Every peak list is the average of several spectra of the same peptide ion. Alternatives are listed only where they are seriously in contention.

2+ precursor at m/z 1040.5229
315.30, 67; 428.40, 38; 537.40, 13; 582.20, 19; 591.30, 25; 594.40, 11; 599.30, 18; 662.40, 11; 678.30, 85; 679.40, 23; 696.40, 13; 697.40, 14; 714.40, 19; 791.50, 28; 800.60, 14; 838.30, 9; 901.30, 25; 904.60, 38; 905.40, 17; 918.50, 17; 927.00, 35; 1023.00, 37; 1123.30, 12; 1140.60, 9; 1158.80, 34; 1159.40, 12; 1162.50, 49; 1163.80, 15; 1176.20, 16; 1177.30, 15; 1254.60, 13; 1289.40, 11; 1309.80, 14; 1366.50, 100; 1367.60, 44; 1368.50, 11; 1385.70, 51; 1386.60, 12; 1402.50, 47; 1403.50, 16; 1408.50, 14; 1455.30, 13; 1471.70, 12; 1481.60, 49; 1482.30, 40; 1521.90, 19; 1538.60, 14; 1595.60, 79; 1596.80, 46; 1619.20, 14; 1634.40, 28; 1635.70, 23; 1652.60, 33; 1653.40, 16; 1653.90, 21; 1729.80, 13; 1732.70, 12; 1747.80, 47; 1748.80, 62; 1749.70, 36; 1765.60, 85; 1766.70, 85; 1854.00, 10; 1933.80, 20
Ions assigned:
315.30 y3
428.40 y4
591.30 y5
678.30 y6
791.50 y7
904.60 y8
1162.50 y10
1309.80 y11
1366.50 y12
1481.60 y13
1595.60 y14
927.00 y16++
599.30 b5
714.40 b6
1176.20 b10
1289.40 b11
1402.50 b12
1652.60 b14
1765.60 b15
1933.80 b17
582.20 b5-NH3
901.30 b8-NH3
1159.40 b10-NH3
1471.70 b13-H2O
1635.70 b14-NH3
1747.80 b15-H2O
679.40 y6 13C
905.40 y8 13C
1177.30 b10 13C
1367.60 y12 13C
1403.50 b12 13C
1653.40 b14 13C
1766.70 b15 13C
ID: INAWNDGFEELLSYIPAK (0.99)
Mods: none | Calculated monoisotopic mass: 2079.0313 Da | Matched intensity: 65% | Source protein: Ribosomal RNA-processing protein 14-N (rrp14n, O14279)

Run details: The sample was obtained from Schizosaccharomyces pombe. Fragmentation by CID. Fragment m/z values are accurate only to about 0.5.